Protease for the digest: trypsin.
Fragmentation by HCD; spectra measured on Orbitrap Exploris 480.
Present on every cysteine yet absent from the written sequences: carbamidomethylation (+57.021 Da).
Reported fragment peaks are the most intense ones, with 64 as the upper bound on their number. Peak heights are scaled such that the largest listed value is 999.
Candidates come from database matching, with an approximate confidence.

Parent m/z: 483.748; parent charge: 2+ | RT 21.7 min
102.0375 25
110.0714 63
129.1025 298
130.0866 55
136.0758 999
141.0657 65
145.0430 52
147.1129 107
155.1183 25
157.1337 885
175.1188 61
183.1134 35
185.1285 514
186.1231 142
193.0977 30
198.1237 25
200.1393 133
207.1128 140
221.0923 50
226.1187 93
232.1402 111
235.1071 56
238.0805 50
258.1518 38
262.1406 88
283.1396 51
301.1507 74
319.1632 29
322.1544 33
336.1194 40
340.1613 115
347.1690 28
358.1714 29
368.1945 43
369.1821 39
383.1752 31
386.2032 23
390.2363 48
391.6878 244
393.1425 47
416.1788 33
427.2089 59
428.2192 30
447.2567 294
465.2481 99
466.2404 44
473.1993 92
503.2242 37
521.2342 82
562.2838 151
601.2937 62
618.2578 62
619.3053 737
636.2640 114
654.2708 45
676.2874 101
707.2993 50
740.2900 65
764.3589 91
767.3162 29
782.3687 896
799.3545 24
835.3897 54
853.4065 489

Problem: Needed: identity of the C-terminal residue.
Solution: K (lysine).

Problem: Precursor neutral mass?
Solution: Using (m/z − 1.00728) × 2, the mass is 965.481 Da.

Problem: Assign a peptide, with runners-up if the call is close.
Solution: LAYGDGKDK
Confidence in the match: 99%

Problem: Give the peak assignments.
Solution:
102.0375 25 n/a
110.0714 63 n/a
129.1025 298 y1-H2O+
130.0866 55 y1-NH3+
136.0758 999 imm. Y
141.0657 65 n/a
145.0430 52 n/a
147.1129 107 y1+
155.1183 25 n/a
157.1337 885 a2+
175.1188 61 n/a
183.1134 35 n/a
185.1285 514 b2+
186.1231 142 int GK
193.0977 30 int YG-CO
198.1237 25 n/a
200.1393 133 n/a
207.1128 140 int AY-CO
221.0923 50 int YG
226.1187 93 n/a
232.1402 111 n/a
235.1071 56 int AY
238.0805 50 n/a
258.1518 38 n/a
262.1406 88 y2+
283.1396 51 n/a
301.1507 74 y6-H2O++
319.1632 29 n/a
322.1544 33 n/a
336.1194 40 int YGD
340.1613 115 n/a
347.1690 28 n/a
358.1714 29 int GDGK
368.1945 43 n/a
369.1821 39 n/a
383.1752 31 y7-NH3++
386.2032 23 n/a
390.2363 48 y3+
391.6878 244 y7++
393.1425 47 int YGDG
416.1788 33 int DGKD
427.2089 59 y8++
428.2192 30 n/a
447.2567 294 y4+
465.2481 99 n/a
466.2404 44 n/a
473.1993 92 n/a
503.2242 37 n/a
521.2342 82 n/a
562.2838 151 y5+
601.2937 62 y6-H2O+
618.2578 62 n/a
619.3053 737 y6+
636.2640 114 n/a
654.2708 45 n/a
676.2874 101 n/a
707.2993 50 n/a
740.2900 65 n/a
764.3589 91 y7-H2O+
767.3162 29 n/a
782.3687 896 y7+
799.3545 24 n/a
835.3897 54 y8-H2O+
853.4065 489 y8+

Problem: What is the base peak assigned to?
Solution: That's imm. Y at m/z 136.0758, in other words the immonium ion of tyrosine.

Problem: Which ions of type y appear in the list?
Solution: y1, y2, y3, y4, y5, y6, y7 and y8.